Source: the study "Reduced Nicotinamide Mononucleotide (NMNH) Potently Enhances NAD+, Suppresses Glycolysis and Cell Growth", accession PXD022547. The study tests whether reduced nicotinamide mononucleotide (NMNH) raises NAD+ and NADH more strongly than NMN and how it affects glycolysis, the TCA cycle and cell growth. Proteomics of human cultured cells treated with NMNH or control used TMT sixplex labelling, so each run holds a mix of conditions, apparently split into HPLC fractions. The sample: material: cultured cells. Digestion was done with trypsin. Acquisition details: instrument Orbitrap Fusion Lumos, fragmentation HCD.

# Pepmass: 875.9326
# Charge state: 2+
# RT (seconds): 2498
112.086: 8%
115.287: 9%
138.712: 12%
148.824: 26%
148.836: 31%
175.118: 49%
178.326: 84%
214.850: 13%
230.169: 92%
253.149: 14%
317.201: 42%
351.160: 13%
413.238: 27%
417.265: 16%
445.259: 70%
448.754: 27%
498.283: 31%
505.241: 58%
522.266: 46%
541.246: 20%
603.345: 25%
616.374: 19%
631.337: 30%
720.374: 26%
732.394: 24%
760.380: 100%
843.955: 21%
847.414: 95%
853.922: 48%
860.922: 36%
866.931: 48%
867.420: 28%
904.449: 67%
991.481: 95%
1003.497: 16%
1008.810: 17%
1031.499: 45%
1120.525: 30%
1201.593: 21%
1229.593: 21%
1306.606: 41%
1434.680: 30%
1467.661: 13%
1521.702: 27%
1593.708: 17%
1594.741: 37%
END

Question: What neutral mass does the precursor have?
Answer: It is 1749.851 Da, since (m/z − 1.00728) × 2 gives that value.

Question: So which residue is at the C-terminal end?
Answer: Arginine, symbol R.

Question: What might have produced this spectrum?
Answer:
#1 [TMT6plex]-SQWESPSPTPSYR: firm, 99%

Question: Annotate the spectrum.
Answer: 112.086: imm R-NH3; 175.118: y1; 230.169: whole tag; 317.201: b1; 417.265: a2; 445.259: b2; 505.241: y4-NH3; 522.266: y4; 603.345: a3; 631.337: b3; 720.374: y6; 760.380: b4; 847.414: b5; 866.931: p-H2O²⁺; 867.420: p-NH3²⁺; 904.449: y8; 991.481: y9; 1003.497: a7; 1031.499: b7; 1120.525: y10; 1229.593: b9; 1306.606: y11

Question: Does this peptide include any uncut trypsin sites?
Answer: No missed sites.

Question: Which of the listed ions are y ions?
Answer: y1, y4, y6, y8, y9, y10 and y11.

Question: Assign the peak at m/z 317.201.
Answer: The peak at m/z 317.201 is assigned to b1, which represents the first residue (S), charge 1+.

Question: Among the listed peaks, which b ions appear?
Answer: b1, b2, b3, b4, b5, b7 and b9.